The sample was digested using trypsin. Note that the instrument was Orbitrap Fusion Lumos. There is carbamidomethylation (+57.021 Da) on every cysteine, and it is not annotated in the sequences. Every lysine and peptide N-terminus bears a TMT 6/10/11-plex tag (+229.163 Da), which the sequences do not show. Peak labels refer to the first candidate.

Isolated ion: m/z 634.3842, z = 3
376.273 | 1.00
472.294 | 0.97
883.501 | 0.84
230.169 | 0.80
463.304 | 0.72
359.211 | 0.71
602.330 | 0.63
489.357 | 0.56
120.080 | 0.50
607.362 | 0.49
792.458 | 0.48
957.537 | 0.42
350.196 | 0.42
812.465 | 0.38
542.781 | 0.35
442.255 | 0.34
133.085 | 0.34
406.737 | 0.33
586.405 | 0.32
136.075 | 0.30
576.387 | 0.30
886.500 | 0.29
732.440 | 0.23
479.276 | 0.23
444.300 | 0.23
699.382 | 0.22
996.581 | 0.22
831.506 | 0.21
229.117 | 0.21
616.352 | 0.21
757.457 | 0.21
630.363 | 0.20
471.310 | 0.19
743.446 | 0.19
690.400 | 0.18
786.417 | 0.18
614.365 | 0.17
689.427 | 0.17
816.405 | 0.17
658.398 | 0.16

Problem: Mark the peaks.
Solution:
- 376.273: y1
- 883.501: b7
- 230.169: intact tag
- 463.304: y2
- 602.330: b4
- 792.458: y5
- 812.465: b6
- 576.387: y3
- 699.382: b5
- 996.581: b8

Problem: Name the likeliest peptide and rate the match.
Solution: SGLDPLAILSEISK
How sure: very high